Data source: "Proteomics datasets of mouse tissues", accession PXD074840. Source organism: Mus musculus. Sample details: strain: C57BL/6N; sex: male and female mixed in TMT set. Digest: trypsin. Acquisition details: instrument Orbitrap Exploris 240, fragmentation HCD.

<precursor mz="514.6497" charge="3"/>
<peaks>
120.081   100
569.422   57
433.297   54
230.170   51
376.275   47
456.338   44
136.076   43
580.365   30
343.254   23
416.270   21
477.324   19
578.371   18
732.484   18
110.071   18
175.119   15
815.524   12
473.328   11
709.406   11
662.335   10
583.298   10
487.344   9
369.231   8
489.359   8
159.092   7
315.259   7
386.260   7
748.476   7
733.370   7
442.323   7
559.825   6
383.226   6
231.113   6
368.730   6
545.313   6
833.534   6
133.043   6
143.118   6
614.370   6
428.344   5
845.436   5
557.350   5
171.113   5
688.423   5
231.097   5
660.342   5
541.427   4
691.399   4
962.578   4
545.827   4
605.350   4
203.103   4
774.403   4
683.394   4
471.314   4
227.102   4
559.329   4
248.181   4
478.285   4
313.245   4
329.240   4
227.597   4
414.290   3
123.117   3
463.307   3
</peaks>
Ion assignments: y1 +K[+229.1629] = 376.28, y2 +G = 433.30, y3 +F = 580.37, y4 +E = 709.41, b1 +[+229.1629]-L = 343.25, b2 +L = 456.34, b3 +I = 569.42, b4 +Y = 732.48, b5 +T = 833.53, b6 +E = 962.58, y2-NH3 = 416.27, y4-H2O = 691.40, b5-H2O = 815.52, a1 = 315.26, a2 = 428.34, a3 = 541.43, int(TE-CO) = 203.10, int(TE) = 231.10, immonium F = 120.08, immonium Y = 136.08, tag ion = 230.17
Suggested sequence: [+229.1629]-LLIYTEFGK[+229.1629], firm
PTMs: a TMT 6/10/11-plex tag on the N-terminus and a TMT 6/10/11-plex tag on K9
Elemental formula: C69[13C]8H122N12[15N]2O18
Error: +0.1 ppm
Intensity explained: 66%
Backbone bonds with an ion: 8 of 8
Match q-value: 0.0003
Protein match: Homogentisate 1,2-dioxygenase (Hgd, O09173)
Residues: 163-171
Neutral mass: 1540.927 Da
Order not shown by the fragments: none